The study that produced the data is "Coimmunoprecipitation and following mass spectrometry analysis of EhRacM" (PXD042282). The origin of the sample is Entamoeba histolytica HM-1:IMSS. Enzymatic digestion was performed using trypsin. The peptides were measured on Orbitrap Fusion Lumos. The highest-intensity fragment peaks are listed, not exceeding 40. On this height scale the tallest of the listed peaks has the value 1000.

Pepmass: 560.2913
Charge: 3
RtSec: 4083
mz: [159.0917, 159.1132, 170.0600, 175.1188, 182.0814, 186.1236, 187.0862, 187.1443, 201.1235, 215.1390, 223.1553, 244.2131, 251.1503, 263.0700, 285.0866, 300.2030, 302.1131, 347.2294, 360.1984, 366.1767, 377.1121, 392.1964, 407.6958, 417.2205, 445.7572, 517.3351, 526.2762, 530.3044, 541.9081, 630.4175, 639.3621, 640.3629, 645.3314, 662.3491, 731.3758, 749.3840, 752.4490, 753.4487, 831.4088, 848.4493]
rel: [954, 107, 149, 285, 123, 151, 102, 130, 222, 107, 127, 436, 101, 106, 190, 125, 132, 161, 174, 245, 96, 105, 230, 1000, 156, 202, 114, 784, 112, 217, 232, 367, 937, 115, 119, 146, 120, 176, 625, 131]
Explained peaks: immonium W = 159.0917, y1 = 175.1188, b2 = 186.1236, int(VT) = 201.1235, int(WD) = 302.1131, y3 = 360.1984, y7-NH3^2+ = 407.6958, y4 = 417.2205, y5 = 530.3044, y6 = 645.3314, b6 = 662.3491, b7-H2O = 731.3758, b7 = 749.3840, y7 = 831.4088, b8 = 848.4493
Top candidate: GKEVTFSVWDLGGQR, probability 0.99
Elemental formula: C75H115N21O23; Calculated monoisotopic mass: 1677.8475 Da; Precursor mass error: +2.7 ppm; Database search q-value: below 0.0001; Source protein: Cell cycle-associated GTPase, putative (EHI_027640, C4M1V0); Residues: 51-65; Protein's organism: Entamoeba histolytica
Likely interfering peptide: M(ox)DNLLGISLK, charge 2, m/z 560.31; its peaks: b2 = 263.0700, y3 = 347.2294, b3 = 377.1121, y5 = 517.3351, y6 = 630.4175